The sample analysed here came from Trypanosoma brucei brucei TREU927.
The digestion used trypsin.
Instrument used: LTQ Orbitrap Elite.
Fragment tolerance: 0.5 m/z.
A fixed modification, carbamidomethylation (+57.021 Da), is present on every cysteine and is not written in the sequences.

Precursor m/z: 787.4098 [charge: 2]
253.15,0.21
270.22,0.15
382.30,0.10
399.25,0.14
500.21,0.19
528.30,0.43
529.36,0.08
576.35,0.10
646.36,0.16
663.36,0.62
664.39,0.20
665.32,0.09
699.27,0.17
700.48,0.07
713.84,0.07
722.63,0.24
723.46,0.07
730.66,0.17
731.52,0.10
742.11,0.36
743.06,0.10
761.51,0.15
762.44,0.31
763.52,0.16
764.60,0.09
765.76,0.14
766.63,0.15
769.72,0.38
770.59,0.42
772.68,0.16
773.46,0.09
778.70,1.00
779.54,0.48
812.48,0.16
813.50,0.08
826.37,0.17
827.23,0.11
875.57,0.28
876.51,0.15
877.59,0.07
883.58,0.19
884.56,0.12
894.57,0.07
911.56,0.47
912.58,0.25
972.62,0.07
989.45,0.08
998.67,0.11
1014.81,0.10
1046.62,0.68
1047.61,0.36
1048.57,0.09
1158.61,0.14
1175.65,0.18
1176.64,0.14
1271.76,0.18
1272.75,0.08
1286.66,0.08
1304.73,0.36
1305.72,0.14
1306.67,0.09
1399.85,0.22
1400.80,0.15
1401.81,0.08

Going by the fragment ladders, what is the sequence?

Precursor m/z 787.4098 at 2+ works out to 1572.805 Da neutral mass.

The y series goes from the C-terminus, and its starting value is water plus a proton (19.018):
y(n) 576.35: +557.33 = a gap (residues unknown)
y(n) 663.36: +87.01 = S
y(n) 762.44: +99.08 = V
y(n) 875.57: +113.13 = L/I
y(n) 989.45: +113.88 = N
y(n) 1046.62: +57.17 = G
y(n) 1175.65: +129.03 = E
y(n) 1304.73: +129.08 = E
Intact peptide (MH+) less the final y ion: 269.08 = a gap that could be L/I + R

b series, N-terminal residue first, counted from a proton (1.007):
b2 270.22: +269.21 = a gap that could be L/I + R
b3 399.25: +129.03 = E
b4 528.30: +129.05 = E
b6 699.27: +170.97 = a gap that could be G + N
b7 812.48: +113.21 = L/I
b8 911.56: +99.08 = V
b9 998.67: +87.11 = S
b10 1158.61: +159.94 = C(+57.02)
b11 1271.76: +113.15 = L/I
b12 1399.85: +128.09 = K/Q
From: last b ion; to: whole peptide (MH+ - H2O); difference: 155.95 = R

That gives [269.21]EEGNLVSCL(K/Q)R; these steps do not settle the rest. Mass does not tell L from I, so L stands for either.

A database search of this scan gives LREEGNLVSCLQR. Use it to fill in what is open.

269.21: LR, 269.185 by calculation
Total: 1572.804 Da calculated, 1572.805 Da from the precursor.

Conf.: almost certain
Assignments: b2-NH3 at 253.15; b2 at 270.22; b3-NH3 at 382.30; b3 at 399.25; b4 at 528.30; b4 isotope at 529.36; y4 at 576.35; y5-NH3 at 646.36; y5 at 663.36; y5 isotope at 664.39; b6 at 699.27; y6 at 762.44; y6 isotope at 763.52; precursor-H2O++ at 778.70; b7 at 812.48; b7 isotope at 813.50; y7 at 875.57; y7 isotope at 876.51; a8 at 883.58; b8-NH3 at 894.57; b8 at 911.56; b8 isotope at 912.58; y8-NH3 at 972.62; y8 at 989.45; b9 at 998.67; y9 at 1046.62; y9 isotope at 1047.61; b10 at 1158.61; y10 at 1175.65; y10 isotope at 1176.64; b11 at 1271.76; b11 isotope at 1272.75; y11-H2O at 1286.66; y11 at 1304.73; y11 isotope at 1305.72; b12 at 1399.85; b12 isotope at 1400.80